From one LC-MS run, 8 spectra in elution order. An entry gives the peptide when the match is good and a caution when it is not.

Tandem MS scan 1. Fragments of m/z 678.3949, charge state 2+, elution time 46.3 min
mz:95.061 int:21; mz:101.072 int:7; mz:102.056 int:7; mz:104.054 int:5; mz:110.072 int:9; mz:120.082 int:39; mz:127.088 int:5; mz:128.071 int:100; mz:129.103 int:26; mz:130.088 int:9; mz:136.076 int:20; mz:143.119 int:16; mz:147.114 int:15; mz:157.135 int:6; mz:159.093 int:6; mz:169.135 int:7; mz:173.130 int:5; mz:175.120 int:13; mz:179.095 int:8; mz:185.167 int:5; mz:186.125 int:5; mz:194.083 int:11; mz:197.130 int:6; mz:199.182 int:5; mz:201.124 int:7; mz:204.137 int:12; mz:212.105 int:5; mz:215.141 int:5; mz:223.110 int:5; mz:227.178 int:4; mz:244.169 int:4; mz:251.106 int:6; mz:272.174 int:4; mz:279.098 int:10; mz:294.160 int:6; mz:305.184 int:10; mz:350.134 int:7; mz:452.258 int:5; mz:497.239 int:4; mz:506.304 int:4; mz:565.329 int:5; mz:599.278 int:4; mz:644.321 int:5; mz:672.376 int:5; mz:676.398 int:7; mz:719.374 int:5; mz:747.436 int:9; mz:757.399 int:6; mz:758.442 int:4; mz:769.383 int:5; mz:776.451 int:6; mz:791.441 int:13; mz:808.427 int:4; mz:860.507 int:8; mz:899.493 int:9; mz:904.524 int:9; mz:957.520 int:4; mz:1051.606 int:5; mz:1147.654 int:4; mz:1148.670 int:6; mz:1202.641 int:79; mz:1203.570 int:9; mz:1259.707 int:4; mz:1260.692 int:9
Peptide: VH(cam)LVGIDIFTGK
Confidence: 0.45
Alternatives: (cam)-VHLVGIDIFTGK [0.30]
The doubt is over which residue is modified.
Annotation, assuming the first: 110.072: immonium H, 120.082: immonium F, 129.103: y(1)-H2O, 130.088: y(1)-NH3, 147.114: y(1), 186.125: y(2)-H2O, 204.137: y(2), 294.160: b(2), 305.184: y(3), 452.258: y(4), 506.304: b(4), 565.329: y(5), 791.441: b(7), 904.524: b(8), 1051.606: b(9)

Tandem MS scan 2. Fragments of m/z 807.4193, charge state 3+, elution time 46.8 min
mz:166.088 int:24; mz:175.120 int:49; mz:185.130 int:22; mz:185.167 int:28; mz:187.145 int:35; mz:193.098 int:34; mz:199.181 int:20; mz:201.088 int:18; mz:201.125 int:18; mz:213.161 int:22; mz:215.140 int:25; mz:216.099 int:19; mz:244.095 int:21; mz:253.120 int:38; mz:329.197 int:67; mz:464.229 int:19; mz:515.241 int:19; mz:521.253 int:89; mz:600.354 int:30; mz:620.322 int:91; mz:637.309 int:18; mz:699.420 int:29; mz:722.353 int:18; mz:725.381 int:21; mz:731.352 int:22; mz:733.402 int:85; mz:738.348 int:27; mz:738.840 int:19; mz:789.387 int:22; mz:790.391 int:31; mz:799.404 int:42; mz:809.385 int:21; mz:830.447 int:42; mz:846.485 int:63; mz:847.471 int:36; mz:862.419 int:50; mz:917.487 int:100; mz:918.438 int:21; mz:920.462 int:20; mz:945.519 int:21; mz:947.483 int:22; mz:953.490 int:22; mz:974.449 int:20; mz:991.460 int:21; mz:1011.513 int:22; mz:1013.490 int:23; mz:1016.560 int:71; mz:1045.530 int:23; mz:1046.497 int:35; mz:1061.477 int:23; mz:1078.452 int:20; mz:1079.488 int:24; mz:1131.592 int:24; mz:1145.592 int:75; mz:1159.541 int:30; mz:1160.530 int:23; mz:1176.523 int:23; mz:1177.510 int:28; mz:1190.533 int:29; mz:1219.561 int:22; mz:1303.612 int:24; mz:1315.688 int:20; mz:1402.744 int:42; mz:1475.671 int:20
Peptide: AMQDAEVSK(me)SDIGEVILVGGMTR
Confidence: 0.35
Alternatives: AMQD(me)AEVSKSDIGEVILVGGMTR [0.25]; AMQDAE(me)VSKSDIGEVILVGGMTR [0.15]; AMQDAEVSKSD(me)IGEVILVGGMTR [0.10]
The doubt is over which residue is modified.
Annotation, assuming the first: 175.120: y(1), 464.229: y(4), 521.253: y(5), 620.322: y(6), 733.402: y(7), 738.348: b(14)^2, 846.485: y(8), 974.449: b(9), 1045.530: y(20)^2, 1061.477: b(10), 1176.523: b(11), 1475.671: b(14)

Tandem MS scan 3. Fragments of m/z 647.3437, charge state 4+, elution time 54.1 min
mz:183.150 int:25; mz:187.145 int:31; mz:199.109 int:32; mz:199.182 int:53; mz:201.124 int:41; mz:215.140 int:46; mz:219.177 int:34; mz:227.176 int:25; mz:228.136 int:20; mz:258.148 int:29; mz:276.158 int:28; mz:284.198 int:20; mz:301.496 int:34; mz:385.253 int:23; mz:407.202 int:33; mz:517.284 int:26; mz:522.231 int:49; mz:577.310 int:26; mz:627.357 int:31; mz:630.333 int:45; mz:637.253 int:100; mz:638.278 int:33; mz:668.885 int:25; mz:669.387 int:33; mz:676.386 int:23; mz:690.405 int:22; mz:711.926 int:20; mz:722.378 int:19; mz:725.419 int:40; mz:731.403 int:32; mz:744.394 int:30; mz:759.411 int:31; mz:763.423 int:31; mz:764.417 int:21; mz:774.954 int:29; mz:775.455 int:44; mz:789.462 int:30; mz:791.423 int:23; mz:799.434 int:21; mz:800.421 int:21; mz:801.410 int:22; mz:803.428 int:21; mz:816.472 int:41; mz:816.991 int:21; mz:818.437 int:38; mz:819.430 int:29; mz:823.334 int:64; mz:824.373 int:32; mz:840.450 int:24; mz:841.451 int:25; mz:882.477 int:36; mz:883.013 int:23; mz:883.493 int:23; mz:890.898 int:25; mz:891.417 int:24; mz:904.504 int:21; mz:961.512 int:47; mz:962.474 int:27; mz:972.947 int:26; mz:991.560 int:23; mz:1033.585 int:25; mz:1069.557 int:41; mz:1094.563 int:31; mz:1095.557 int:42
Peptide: no confident match

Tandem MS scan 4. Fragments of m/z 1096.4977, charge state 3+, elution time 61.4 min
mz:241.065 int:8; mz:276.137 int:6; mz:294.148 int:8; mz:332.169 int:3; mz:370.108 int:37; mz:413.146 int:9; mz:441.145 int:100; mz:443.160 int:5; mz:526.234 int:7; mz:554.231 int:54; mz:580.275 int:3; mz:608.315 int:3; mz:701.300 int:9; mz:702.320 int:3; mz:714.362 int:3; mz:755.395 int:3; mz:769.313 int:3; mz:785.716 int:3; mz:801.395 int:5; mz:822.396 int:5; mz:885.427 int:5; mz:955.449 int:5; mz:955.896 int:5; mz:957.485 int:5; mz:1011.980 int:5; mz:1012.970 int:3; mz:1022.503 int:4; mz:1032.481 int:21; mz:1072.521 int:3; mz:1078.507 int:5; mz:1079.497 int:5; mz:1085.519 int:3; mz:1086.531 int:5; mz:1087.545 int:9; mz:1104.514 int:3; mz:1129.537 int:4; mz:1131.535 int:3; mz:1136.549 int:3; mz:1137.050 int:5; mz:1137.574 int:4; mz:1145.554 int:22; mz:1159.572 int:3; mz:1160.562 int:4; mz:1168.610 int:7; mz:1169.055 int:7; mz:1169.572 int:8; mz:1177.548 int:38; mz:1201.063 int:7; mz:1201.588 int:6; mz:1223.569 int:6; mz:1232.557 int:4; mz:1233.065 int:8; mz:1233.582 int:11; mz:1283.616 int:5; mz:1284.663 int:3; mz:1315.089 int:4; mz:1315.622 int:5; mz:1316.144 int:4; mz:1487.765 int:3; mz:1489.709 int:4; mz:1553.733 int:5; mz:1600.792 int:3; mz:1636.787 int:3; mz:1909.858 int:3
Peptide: not identified

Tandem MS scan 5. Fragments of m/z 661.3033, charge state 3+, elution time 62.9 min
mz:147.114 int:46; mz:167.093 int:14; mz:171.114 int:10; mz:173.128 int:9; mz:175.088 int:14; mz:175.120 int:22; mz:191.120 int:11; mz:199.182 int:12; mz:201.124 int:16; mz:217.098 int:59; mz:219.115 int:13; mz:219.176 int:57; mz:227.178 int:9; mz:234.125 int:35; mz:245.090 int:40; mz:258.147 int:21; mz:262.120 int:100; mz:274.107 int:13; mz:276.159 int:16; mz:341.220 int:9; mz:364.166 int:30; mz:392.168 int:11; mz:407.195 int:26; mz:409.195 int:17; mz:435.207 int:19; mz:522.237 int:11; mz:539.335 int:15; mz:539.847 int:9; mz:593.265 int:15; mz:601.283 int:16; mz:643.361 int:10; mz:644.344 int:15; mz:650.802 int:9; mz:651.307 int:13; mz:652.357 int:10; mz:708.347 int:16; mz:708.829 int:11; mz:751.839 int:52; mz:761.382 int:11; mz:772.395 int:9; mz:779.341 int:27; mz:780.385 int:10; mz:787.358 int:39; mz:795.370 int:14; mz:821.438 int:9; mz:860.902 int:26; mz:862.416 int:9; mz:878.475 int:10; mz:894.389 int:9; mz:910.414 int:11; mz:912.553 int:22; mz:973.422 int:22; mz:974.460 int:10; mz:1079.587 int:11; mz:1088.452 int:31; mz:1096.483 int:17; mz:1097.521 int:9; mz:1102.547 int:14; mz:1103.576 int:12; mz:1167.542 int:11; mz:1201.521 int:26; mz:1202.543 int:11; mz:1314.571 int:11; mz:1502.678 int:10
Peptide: FNFASDVLDH(cam)WADMEK
Confidence: 0.75
Annotation: 147.114: y(1), 191.120: int. FA-CO, 219.115: int. FA, 234.125: a(2), 245.090: b(2)-NH3, 258.147: y(2)-H2O, 262.120: b(2), 274.107: int. ASD, 276.159: y(2), 392.168: b(3)-NH3, 407.195: y(3), 409.195: b(3), 593.265: y(5), 601.283: y(9)^2, 650.802: y(10)^2, 651.307: y(10)^2+i, 751.839: y(12)^2, 779.341: y(6), 787.358: y(13)^2, 860.902: y(14)^2, 973.422: y(7), 1088.452: y(8), 1201.521: y(9), 1502.678: y(12)

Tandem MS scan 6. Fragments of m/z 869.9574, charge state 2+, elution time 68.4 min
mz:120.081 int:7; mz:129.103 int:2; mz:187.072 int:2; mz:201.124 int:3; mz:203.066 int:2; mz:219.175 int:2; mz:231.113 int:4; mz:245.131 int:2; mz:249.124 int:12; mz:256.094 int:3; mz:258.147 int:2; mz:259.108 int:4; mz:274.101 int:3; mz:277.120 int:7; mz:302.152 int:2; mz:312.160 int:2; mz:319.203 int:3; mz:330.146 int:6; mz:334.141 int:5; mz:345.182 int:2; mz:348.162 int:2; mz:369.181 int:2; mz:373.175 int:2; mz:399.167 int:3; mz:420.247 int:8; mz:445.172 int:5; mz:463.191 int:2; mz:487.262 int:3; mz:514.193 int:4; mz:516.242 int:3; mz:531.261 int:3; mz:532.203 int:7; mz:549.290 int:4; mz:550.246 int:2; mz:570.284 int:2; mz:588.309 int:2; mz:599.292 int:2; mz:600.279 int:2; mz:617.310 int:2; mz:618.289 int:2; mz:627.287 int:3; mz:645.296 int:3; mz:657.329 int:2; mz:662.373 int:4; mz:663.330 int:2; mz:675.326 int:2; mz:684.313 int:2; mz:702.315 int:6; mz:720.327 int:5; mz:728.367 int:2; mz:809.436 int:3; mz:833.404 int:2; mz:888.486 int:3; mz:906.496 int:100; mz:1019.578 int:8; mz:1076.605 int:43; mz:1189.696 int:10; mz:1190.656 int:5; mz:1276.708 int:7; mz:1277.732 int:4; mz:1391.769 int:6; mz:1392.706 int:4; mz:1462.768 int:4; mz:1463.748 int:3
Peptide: no peptide assigned

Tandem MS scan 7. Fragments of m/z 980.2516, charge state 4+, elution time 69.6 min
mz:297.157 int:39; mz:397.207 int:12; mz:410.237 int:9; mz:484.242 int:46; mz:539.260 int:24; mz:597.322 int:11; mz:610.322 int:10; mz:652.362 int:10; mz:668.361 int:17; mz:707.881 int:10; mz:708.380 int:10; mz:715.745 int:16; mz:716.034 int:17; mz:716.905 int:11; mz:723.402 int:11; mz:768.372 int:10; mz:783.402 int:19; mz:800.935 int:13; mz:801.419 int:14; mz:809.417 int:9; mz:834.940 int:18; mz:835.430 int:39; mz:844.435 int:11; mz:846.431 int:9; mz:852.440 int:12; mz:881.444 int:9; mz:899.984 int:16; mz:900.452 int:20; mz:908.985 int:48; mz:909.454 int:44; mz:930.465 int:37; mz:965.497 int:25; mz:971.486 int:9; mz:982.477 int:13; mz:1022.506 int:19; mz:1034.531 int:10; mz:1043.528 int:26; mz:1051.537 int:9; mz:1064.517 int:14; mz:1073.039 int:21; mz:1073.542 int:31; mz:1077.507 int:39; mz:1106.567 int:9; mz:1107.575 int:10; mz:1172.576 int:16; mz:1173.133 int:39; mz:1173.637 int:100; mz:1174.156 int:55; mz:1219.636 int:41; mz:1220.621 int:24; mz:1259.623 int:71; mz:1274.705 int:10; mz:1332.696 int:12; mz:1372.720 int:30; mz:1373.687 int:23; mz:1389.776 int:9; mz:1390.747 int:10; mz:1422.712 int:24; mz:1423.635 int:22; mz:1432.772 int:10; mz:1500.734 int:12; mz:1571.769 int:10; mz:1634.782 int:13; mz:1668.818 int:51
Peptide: VMAVDALASSH(cam)PLSTPASEINTPAQISELFDAISYSK
Confidence: 0.20
Alternatives: VMAVDALASSHPLSTPASE(cam)INTPAQISELFDAISYSK [0.10]
The doubt is over which residue is modified.
Annotation, assuming the first: 297.157: int. PAQ, 397.207: y(3), 410.237: int. PAQI, 484.242: y(4), 597.322: y(5), 668.361: y(6), 783.402: y(7), 834.940: y(15)^2, 844.435: b(17)-H2O^2, 930.465: y(8), 1043.528: y(9), 1073.542: y(30)^3, 1172.576: y(10), 1259.623: y(11), 1332.696: y(25)-H2O^2, 1372.720: y(12), 1373.687: b(27)^2, 1500.734: y(13), 1571.769: y(14), 1668.818: y(15)

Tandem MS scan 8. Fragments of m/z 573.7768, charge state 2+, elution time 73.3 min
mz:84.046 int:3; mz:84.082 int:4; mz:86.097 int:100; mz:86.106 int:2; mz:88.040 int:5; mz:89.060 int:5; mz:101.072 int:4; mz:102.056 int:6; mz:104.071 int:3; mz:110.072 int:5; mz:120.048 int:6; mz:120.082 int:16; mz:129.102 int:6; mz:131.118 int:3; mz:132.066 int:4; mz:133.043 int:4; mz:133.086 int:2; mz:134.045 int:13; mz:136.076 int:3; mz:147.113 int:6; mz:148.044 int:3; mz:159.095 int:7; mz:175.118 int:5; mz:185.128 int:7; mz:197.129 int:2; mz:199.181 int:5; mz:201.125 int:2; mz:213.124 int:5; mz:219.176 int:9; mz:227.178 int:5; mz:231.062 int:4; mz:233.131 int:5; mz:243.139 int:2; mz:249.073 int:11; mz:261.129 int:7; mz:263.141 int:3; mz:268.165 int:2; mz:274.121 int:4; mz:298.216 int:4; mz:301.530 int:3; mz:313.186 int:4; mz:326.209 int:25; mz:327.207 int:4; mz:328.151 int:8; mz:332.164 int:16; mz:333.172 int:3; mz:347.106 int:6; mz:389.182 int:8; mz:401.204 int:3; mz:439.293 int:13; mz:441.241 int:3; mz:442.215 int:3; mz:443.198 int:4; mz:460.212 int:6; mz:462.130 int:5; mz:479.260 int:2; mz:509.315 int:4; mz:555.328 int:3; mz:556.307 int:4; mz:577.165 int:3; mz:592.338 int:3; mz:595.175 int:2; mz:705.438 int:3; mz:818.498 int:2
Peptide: (fo)-ALLLLC(cam)GEDD
Confidence: 0.90
Formula: C48H79N11O19S
Calculated mass: 1145.5274 Da
Cleavages seen: 6 of 9
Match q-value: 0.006
Annotation: 84.046: immonium E-H2O, 86.097: immonium L/I, 88.040: immonium D, 102.056: immonium E, 133.043: immonium C(cam), 134.045: y(1), 185.128: a(2), 199.181: int. LL-CO, 213.124: b(2), 227.178: int. LL, 231.062: y(2)-H2O, 249.073: y(2), 274.121: int. LC(cam), 298.216: a(3), 326.209: b(3), 347.106: int. C(cam)GE, 439.293: b(4), 462.130: int. C(cam)GED, 595.175: y(5)

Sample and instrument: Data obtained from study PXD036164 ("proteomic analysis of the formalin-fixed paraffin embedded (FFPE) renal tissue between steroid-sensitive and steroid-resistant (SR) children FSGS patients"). Sample organism: Homo sapiens. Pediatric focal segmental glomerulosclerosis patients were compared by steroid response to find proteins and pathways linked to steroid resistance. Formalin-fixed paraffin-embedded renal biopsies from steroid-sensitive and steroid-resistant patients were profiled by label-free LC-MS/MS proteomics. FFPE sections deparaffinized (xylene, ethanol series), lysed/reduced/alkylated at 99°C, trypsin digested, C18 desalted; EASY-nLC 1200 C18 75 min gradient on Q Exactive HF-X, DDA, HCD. Proteins were subjected to digestion with trypsin. Fragmentation method: HCD.